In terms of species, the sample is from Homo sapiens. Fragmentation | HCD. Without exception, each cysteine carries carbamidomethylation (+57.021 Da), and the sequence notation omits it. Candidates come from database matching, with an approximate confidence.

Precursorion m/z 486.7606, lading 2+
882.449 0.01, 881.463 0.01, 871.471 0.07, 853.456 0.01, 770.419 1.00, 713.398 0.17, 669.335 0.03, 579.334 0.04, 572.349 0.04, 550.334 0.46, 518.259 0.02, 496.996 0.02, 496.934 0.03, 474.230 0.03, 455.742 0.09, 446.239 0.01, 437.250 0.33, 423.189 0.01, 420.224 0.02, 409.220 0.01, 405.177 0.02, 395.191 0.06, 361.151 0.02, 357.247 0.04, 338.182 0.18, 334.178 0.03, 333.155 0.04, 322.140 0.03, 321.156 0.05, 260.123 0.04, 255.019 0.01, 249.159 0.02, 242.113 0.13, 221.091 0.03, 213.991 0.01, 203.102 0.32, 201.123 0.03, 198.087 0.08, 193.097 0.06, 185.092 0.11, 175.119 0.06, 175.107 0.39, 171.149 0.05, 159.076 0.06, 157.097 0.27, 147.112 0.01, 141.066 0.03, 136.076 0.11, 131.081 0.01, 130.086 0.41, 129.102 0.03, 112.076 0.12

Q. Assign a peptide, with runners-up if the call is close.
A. TTGYLVYR
Confidence: firm, 99%
Alternatives: n/a

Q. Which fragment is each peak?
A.
131.081 → int(TG-CO)
136.076 → immonium Y
141.066 → int(TG-H2O)
159.076 → int(TG)
175.107 → a2
175.119 → y1
185.092 → b2-H2O
193.097 → int(GY-CO)
203.102 → b2
221.091 → int(GY)
242.113 → b3-H2O
260.123 → b3
321.156 → y2-NH3
322.140 → int(TGY)
334.178 → int(GYL)
338.182 → y2
395.191 → a4
405.177 → b4-H2O
420.224 → y3-NH3
423.189 → b4
437.250 → y3
518.259 → b5-H2O
550.334 → y4
713.398 → y5
770.419 → y6
853.456 → y7-H2O
871.471 → y7

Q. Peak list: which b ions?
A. b2, b3 and b4.

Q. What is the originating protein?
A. Ras and Rab interactor 1 (RIN1, Q13671), residues 695 to 702.